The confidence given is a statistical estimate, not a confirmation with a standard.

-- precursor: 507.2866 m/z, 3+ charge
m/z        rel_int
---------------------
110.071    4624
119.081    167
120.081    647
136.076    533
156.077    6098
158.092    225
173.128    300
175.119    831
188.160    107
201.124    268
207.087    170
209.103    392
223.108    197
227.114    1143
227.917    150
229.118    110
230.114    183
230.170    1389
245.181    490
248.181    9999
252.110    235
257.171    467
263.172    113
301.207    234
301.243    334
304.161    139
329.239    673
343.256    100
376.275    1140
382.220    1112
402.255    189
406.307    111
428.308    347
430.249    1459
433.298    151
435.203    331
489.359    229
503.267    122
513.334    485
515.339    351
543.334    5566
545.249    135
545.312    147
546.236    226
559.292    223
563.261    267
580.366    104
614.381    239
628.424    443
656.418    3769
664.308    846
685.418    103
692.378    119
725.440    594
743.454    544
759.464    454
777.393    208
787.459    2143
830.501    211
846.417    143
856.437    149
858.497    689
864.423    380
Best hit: [+229.1629]-AELLSLTQMER [good]
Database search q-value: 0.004
Species: Homo sapiens
Order not fixed by the main ion series: none
What each peak is: 175.119 is y1; 304.161 is y2; 435.203 is y3; 563.261 is y4; 664.308 is y5; 777.393 is y6; 864.423 is y7; 301.207 is b1; 430.249 is b2; 543.334 is b3; 656.418 is b4; 743.454 is b5; 158.092 is y1-NH3; 545.249 is y4-H2O; 546.236 is y4-NH3; 846.417 is y7-H2O; 725.440 is b5-H2O; 402.255 is a2; 515.339 is a3; 628.424 is a4; 230.170 is intact tag

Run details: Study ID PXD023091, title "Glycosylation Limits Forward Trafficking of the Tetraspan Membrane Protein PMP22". The sample analysed here came from Homo sapiens. Sample conditions: strain: HEK293; material: cell lysate; treatment: anti-myc co-immunoprecipitation (PMP22 bait); extract: anti-myc immunoprecipitate; method: TMT 6-plex, MudPIT LC-MS/MS. The protease used was trypsin. Fragmentation used: HCD.